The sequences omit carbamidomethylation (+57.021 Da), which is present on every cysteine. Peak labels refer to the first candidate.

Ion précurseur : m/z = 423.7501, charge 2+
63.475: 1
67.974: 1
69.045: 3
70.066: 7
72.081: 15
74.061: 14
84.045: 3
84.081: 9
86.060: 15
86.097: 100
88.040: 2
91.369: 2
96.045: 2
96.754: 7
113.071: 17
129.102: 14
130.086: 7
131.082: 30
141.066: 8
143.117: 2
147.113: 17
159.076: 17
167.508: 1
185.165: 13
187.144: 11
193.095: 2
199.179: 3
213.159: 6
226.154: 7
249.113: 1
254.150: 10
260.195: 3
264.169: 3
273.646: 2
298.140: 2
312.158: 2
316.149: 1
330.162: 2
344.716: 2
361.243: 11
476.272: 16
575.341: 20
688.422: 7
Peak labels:
  72.08 Imm-V
  74.06 Imm-T
  84.08 Imm-K-NH3
  86.10 Imm-L/I
  88.04 Imm-D
  129.10 y1-H2O
  130.09 y1-NH3
  131.08 a2
  141.07 b2-H2O
  147.11 y1
  159.08 b2
  185.17 LV-CO internal
  213.16 LV internal
  254.15 b3-H2O
  260.20 y2
  298.14 VDT-H2O internal
  316.15 VDT internal
  344.72 y6++
  361.24 y3
  476.27 y4
  575.34 y5
  688.42 y6
Possible peptides:
1. GTLVDTLK (99%)
Elemental formula: C37H67N9O13
Theoretical neutral mass: 845.4858 Da
Precursor mass error: -0.2 ppm
Share of listed intensity explained: 77%
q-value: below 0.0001
Source protein: long-chain-fatty-acid--CoA ligase (TRIADDRAFT_49993, B3RRR3)

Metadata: This one is from Trichoplax sp. H2. Experimental condition: material: whole animals. Peptides were produced with trypsin as the protease. Setup: Q Exactive, HCD.